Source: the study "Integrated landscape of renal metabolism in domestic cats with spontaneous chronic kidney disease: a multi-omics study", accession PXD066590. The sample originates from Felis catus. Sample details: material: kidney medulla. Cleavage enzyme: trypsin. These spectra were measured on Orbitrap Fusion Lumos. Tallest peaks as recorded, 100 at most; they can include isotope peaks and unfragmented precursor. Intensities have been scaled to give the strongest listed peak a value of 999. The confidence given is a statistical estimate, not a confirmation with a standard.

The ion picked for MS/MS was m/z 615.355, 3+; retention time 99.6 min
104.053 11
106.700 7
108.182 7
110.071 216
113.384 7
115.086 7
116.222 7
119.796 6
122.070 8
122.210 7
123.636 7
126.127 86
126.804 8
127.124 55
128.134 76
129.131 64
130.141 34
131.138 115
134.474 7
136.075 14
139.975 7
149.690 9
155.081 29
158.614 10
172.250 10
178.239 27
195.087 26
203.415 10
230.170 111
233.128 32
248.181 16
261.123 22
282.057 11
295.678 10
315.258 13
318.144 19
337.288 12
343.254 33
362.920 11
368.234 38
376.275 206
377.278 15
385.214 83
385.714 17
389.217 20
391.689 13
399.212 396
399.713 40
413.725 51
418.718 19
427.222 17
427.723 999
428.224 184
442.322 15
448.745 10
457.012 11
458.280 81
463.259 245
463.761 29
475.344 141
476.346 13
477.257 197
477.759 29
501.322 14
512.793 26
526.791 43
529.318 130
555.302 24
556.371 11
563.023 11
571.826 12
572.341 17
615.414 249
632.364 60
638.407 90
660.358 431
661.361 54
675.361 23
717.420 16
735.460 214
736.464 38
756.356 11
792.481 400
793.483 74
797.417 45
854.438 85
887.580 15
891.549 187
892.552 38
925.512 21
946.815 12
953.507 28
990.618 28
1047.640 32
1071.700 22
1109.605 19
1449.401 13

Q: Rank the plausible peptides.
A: (tmt)-IDAMHGVVGPYVK(tmt) - high, 99%

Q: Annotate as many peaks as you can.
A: 104.05: M immonium, 110.07: H immonium, 126.13: reporter ion, 127.12: reporter ion, 128.13: reporter ion, 129.13: reporter ion, 130.14: reporter ion, 131.14: reporter ion, 136.08: Y immonium, 155.08: internal-GP, 195.09: internal-HG, 230.17: cleaved tag, 233.13: internal-PY-CO, 261.12: internal-PY, 315.26: a1, 318.14: internal-GPY, 343.25: b1, 368.23: y4^2, 376.28: y1, 377.28: y1 13C, 399.21: b5^2, 399.71: b5^2 13C, 418.72: b6-H2O^2, 427.72: b6^2, 428.22: b6^2 13C, 458.28: b2, 475.34: y2, 476.35: y2 13C, 477.26: b7^2, 477.76: b7^2 13C, 501.32: a3, 526.79: b8^2, 529.32: b3, 555.30: b9^2, 632.36: a4, 638.41: y3, 660.36: b4, 661.36: b4 13C, 735.46: y4, 736.46: y4 13C, 792.48: y5, 793.48: y5 13C, 797.42: b5, 854.44: b6, 891.55: y6, 892.55: y6 13C, 925.51: a7, 953.51: b7, 990.62: y7, 1047.64: y8, 1109.61: b9

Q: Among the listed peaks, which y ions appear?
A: y1, y2, y3, y4, y5, y6, y7 and y8.